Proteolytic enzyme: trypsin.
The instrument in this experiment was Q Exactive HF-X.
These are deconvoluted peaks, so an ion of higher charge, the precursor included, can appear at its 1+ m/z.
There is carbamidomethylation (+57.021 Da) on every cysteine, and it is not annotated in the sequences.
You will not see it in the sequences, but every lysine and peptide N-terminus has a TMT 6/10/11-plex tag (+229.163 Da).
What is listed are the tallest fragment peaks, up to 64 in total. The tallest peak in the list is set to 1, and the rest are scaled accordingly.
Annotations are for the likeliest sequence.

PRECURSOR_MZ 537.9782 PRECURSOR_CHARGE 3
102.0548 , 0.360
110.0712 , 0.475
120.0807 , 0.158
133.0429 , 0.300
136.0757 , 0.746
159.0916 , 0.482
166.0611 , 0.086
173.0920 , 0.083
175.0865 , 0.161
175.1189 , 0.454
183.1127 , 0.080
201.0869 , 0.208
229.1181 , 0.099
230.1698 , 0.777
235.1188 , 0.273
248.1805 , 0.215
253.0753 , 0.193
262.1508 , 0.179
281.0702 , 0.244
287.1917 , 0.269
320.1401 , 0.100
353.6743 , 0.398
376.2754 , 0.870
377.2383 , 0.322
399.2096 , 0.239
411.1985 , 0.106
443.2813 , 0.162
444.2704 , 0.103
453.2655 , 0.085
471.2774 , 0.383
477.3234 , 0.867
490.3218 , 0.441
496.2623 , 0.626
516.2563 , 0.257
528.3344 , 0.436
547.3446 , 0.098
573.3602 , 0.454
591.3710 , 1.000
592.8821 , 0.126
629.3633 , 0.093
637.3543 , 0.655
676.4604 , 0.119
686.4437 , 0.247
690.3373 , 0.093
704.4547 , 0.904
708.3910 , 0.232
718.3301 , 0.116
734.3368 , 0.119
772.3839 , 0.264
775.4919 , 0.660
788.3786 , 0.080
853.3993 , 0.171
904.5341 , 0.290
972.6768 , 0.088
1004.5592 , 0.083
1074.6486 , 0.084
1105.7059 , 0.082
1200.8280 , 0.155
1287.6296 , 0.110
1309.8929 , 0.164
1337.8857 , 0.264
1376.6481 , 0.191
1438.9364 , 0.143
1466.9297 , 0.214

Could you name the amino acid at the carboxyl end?
Lysine, written K.

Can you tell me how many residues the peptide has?
Length: 10 residues.

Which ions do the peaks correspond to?
376.28 is y1 | 477.32 is y2 | 637.35 is y3 | 708.39 is y4 | 377.24 is b1 | 490.32 is b2 | 591.37 is b3 | 704.45 is b4 | 775.49 is b5 | 904.53 is b6 | 573.36 is b3-H2O | 686.44 is b4-H2O | 676.46 is a4 | 102.05 is imm E | 120.08 is imm F | 133.04 is imm C(cam) | 230.17 is cleaved tag

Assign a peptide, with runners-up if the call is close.
FITLAEACTK [firm]